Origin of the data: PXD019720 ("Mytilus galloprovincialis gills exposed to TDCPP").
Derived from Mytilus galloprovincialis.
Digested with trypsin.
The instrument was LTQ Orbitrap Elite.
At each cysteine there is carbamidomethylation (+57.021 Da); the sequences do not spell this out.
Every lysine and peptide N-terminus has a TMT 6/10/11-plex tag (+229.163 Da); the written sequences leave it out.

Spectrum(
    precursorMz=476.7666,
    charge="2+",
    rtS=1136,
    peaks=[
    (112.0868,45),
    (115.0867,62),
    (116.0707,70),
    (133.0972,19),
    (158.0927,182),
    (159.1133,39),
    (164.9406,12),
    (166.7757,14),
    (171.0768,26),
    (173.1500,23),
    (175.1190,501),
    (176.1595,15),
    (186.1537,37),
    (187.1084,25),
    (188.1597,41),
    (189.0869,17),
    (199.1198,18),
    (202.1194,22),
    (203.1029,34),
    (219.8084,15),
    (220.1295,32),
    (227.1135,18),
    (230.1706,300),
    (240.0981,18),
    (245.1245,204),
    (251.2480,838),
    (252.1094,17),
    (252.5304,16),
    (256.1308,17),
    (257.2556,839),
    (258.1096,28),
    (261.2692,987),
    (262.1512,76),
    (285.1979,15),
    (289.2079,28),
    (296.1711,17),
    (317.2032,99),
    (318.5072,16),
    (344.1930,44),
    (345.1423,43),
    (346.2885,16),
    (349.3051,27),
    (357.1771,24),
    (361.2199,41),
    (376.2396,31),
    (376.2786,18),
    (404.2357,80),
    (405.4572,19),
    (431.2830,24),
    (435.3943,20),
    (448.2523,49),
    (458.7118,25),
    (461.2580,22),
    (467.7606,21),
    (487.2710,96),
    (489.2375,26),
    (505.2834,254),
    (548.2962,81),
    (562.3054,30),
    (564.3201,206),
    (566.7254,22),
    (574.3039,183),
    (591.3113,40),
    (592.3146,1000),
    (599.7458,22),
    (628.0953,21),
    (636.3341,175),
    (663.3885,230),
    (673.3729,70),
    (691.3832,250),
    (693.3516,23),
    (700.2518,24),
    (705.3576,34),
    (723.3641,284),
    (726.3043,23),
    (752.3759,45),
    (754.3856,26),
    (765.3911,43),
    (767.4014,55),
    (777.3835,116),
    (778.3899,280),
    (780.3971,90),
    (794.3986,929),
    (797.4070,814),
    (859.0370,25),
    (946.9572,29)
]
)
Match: SSTSVSR, secure
Formula: C35[13C]4H70N11[15N]O15; Calculated monoisotopic mass: 951.5188 Da; Mass error: -0.2 ppm; Explained intensity: 38%; Cleavages seen: 6 of 6; Source protein: Small ribosomal subunit protein eS19 (MGAL_10B044516, A0A8B6HL62); Species: Mytilus galloprovincialis; Measured neutral mass: 951.519 Da; Order taken from the database: none
Fragment annotation:
- immonium R-NH3, 112.0868
- y1-NH3+, 158.0927
- y1+, 175.1190
- whole tag, 230.1706
- y2-NH3+, 245.1245
- y2+, 262.1512
- a1+, 289.2079
- b1+, 317.2032
- y3-NH3+, 344.1930
- y3+, 361.2199
- a2+, 376.2396
- b2+, 404.2357
- y4+, 448.2523
- precursor-H2O++, 467.7606
- b3-H2O+, 487.2710
- b3+, 505.2834
- a4+, 564.3201
- b4-H2O+, 574.3039
- b4+, 592.3146
- y6+, 636.3341
- a5+, 663.3885
- b5-H2O+, 673.3729
- b5+, 691.3832